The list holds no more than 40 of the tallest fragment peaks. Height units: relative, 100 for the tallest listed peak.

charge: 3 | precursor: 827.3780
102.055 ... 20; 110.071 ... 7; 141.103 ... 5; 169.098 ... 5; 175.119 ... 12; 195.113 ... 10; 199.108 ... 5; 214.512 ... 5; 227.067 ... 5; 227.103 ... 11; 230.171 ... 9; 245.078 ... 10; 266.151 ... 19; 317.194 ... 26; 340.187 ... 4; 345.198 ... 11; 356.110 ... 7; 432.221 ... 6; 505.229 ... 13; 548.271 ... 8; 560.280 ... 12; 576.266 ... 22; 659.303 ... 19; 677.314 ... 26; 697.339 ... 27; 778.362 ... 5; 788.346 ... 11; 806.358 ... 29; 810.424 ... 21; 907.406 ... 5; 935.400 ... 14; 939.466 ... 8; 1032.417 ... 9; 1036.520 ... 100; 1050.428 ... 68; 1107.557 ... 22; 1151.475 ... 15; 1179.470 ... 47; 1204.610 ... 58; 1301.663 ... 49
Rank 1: [+229.1629]-DC[+57.0215]ATEEDEPPAPELHQDAAR
Certainty: 0.99
Elemental formula: C99[13C]4H159N28[15N]O40S
Error: -0.1 ppm
Explained intensity: 99%
Protein's organism: Homo sapiens
Measured neutral mass: 2479.112 Da
Peak annotations:
| m/z | ion |
|---|---|
| 1036.52 | y(9) |
| 1050.43 | b(7) |
| 1204.61 | y(11) |
| 1301.66 | y(12) |
| 1179.47 | b(8) |
| 806.36 | b(5) |
| 697.34 | y(6) |
| 317.19 | y(3) |
| 677.31 | b(4) |
| 1107.56 | y(10) |
| 576.27 | b(3) |
| 810.42 | y(7) |
| 102.06 | imm E |
| 266.15 | int PPA |
| 659.30 | b(4)-H2O |
| 1151.48 | a(8) |
| 935.40 | b(6) |
| 505.23 | b(2) |
| 175.12 | y(1) |
| 560.28 | y(5) |
| 345.20 | b(1) |
| 227.10 | int EP |
| 788.35 | b(5)-H2O |
| 245.08 | int ED |
| 195.11 | int PP |
| 230.17 | cleaved tag |
| 1032.42 | b(7)-H2O |
| 939.47 | y(8) |
| 548.27 | a(3) |
| 110.07 | imm H |
| 432.22 | y(4) |
| 141.10 | int PA-CO |
| 227.07 | int ED-H2O |
| 778.36 | a(5) |
| 169.10 | int PA |
| 907.41 | a(6) |
| 199.11 | int EP-CO |
| 340.19 | int PEL |

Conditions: Species: Homo sapiens. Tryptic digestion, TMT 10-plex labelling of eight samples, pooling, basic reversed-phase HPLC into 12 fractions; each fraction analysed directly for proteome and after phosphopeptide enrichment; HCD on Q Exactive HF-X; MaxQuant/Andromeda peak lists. Experimental condition: strain: iPSC line with NKX2-1 GFP and SFTPC tdTomato reporters; material: iPSC-derived alveolar epithelial type 2 cells; genotype: doxycycline-inducible KRAS G12D in AAVS1; extract: whole proteome; tmt mix: doxycycline vs vehicle. The proteins were cleaved with trypsin. The instrument was Q Exactive HF-X. Charge deconvolution was applied to those fragments whose charge was readable.